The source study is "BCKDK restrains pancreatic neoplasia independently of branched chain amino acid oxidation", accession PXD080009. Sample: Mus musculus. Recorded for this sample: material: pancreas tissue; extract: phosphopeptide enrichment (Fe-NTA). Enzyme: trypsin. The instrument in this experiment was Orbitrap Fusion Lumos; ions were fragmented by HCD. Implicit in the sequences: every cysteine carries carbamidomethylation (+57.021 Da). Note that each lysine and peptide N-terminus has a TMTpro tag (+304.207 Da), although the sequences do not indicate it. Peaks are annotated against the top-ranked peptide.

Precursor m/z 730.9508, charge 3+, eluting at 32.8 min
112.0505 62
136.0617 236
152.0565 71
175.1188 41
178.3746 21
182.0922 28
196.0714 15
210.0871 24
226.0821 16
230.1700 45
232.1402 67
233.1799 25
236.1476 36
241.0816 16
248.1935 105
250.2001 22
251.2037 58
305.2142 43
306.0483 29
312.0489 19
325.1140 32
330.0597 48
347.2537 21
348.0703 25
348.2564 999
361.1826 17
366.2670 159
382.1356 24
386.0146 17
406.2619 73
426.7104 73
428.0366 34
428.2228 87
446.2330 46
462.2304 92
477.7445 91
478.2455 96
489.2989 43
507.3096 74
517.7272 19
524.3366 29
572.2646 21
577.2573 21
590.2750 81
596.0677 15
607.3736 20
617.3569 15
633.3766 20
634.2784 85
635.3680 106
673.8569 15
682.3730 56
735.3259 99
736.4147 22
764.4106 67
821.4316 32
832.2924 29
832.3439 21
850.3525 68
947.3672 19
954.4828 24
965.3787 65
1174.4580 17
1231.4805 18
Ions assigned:
ion	m/z
b3+	635.3680
y7+	735.3259
y4+	462.2304
y6+	634.2784
b2+	507.3096
b1+	406.2619
y8+	850.3525
y2+	232.1402
b4+	764.4106
y9+	965.3787
b2-H2O+	489.2989
cleaved tag	305.2142
y1+	175.1188
b5+	821.4316
a4+	736.4147
y8-H2O+	832.3439
y5+	577.2573
a3+	607.3736
y9-H2O+	947.3672
y3+	361.1826
b3-H2O+	617.3569
Putative peptide: TTQEGS(ph)S(ph)ADDTGDTEGR (confidence 0.99)
Formula: C72[13C]7H130N22[15N]2O44P2; Precursor error: -0.8 ppm; Explained intensity: 27%; Bonds covered: 14 of 16; Protein match: Transcriptional regulator ATRX (Atrx, Q61687); Protein positions: 849-865; Species: Mus musculus